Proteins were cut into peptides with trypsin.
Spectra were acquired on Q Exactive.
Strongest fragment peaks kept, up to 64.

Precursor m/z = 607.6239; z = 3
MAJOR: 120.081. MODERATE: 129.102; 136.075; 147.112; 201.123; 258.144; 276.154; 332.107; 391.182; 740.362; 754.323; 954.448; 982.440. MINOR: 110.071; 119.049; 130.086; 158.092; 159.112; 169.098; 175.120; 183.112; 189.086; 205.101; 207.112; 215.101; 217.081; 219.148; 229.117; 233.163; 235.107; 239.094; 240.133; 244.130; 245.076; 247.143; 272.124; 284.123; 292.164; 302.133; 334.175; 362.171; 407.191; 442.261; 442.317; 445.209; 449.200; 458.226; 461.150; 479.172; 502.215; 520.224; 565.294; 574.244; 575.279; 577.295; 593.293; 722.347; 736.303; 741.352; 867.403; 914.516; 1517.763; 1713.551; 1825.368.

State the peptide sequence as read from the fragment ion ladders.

Precursor record: m/z 607.6239 | charge 3+ | neutral mass 1819.850 Da.

Reading from the C-terminal end, the y series starts at water plus a proton (19.018):
y1 147.112: +128.094 = K
y2 276.154: +129.042 = E
y3 391.182: +115.028 = D
y4 520.224: +129.042 = E
y6 754.323: +234.099 = a mass that would fit A + Y, or F + S, or H + P
y7 867.403: +113.080 = L/I
y8 982.440: +115.037 = D
Subtracting the last y ion from MH+: 838.42 = an unassigned stretch

Reading the b ions from the N-terminus, with a proton (1.007) as the start:
b2 292.164: +291.157 = a mass that would fit K + Y
b3 407.191: +115.027 = D
b5 593.293: +186.102 = a mass that would fit S + V
b6 740.362: +147.069 = F
b8 954.448: +214.086 = a mass that would fit D + V

Across the two ladders, b 740.362 to the complement of y 982.440: 99.06 = V

From these steps alone: <gap 291.157>D<gap 186.102>FVDL<gap 234.099>EDEK. Leu and Ile weigh the same, so both are written L.

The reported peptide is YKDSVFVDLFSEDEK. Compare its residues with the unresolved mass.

291.157 Da is YK, whose residues add up to 291.158.
186.102 Da is SV, whose residues add up to 186.100.
234.099 Da is FS, whose residues add up to 234.100.
Total: 1819.852 Da calculated, 1819.850 Da from the precursor.

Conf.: 99%
Fragment ions: immonium F at 120.081, y6 at 754.323, y1-H2O at 129.102, int. DL-CO at 201.123, y2-H2O at 258.144, y2 at 276.154, y8 at 982.440, y3 at 391.182, immonium Y at 136.075, y1 at 147.112, b8 at 954.448, b6 at 740.362, int. SED at 332.107, int. DSV at 302.133, y1-NH3 at 130.086, int. VF-CO at 219.148, y4 at 520.224, int. VF at 247.143, b2 at 292.164, b3 at 407.191, int. DSV-H2O at 284.123, int. FS at 235.107, int. SE at 217.081, int. DL at 229.117, b5 at 593.293, int. ED at 245.076, y7 at 867.403, b6-NH3^2 at 362.171, int. SVF at 334.175, int. VD at 215.101, int. FSED at 479.172, int. KD at 244.130, b5-H2O at 575.279, y4-H2O at 502.215, int. SE-CO at 189.086, int. DSVF at 449.200, a5 at 565.294, int. SEDE at 461.150, int. FS-CO at 207.112, b6-H2O at 722.347